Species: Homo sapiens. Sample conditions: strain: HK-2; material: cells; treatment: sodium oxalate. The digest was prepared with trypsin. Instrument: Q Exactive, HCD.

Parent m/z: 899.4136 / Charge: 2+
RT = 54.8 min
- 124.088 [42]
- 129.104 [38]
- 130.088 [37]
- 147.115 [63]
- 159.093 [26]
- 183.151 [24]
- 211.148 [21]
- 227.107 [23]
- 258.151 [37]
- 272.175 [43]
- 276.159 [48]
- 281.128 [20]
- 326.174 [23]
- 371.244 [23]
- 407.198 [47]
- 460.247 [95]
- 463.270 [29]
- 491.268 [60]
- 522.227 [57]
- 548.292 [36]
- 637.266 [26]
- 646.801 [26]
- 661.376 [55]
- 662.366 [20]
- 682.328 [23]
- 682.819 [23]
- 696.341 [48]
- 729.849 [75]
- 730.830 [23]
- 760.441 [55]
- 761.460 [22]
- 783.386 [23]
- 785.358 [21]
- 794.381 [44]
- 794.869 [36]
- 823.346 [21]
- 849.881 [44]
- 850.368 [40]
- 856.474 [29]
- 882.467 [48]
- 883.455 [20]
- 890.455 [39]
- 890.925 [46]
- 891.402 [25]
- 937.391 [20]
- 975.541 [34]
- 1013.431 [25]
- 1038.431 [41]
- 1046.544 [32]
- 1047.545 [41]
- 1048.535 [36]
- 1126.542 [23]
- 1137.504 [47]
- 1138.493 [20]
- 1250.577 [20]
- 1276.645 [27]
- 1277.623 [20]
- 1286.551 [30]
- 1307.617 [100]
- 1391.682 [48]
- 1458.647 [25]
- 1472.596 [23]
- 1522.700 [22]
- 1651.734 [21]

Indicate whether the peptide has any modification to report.
Yes, namely carbamidomethylation on C5.

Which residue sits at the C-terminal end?
K, lysine.

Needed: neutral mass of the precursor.
1796.813 Da = 2 × (m/z − 1.00728).

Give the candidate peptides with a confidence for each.
VPEWC(+57.02)LDDWHPSEK
Conf.: very strong

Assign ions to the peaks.
y1: 147.115
y2: 276.159
y4: 460.247
y6: 783.386
y8: 1013.431
y9: 1126.542
y10: 1286.551
y13^2: 849.881
b3: 326.174
b6: 785.358
y1-H2O: 129.104
y1-NH3: 130.088
y2-H2O: 258.151
immonium W: 159.093

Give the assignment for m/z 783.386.
Ion y6 is the peak at m/z 783.386: the last 6 residues (WHPSEK), charge 1+.

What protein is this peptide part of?
NADH dehydrogenase [ubiquinone] 1 beta subcomplex subunit 9 (NDUFB9, Q9Y6M9), residues 99 to 112.

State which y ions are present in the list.
y1, y2, y4, y6, y8, y9, y10 and y13.